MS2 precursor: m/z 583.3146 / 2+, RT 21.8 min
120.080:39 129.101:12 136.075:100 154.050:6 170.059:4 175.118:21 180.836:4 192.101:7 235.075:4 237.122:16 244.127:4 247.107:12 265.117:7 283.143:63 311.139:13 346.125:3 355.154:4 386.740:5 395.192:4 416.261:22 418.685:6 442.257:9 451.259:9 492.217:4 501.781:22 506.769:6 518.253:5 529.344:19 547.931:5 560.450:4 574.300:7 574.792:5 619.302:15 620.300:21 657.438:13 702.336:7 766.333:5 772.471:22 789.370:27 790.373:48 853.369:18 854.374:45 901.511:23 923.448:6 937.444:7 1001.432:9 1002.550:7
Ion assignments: y1 +R 175.118, y4 +GLA 416.261, y5 +L 529.344, y6 +K 657.438, y7 +D 772.471, y7 2+ 386.740, y8 +E 901.511, y8 2+ 451.259, y9 +T 1002.550, y9 2+ 501.781, b2 +YT 265.117, y8-H2O 2+ 442.257, b2-H2O 247.107, b7-H2O 789.370, b7-H2O 2+ 395.192, a2 237.122, prec-H2O 2+ 574.300, prec-NH3 2+ 574.792, DK internal 244.127, TED internal 346.125, Y immonium 136.075
Leading candidate: YTEDKLGLAR [99%]
Mods: none
Molecular formula: C51H84N14O17
Monoisotopic mass: 1164.6139 Da
Precursor error: +0.7 ppm
Matched intensity: 49%
Cleavages seen: 7 of 9
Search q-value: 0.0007
Protein: Bifunctional glyoxylate cycle protein (icl-1, Q10663)

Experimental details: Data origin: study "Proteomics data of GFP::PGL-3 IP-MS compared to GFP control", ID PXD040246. The sample was obtained from Caenorhabditis elegans. Sample conditions: material: embryos; treatment: heat stress (26 °C); extract: GFP-Trap immunoprecipitation. The protease used was trypsin. Instrument and fragmentation method: Orbitrap Exploris 480, HCD.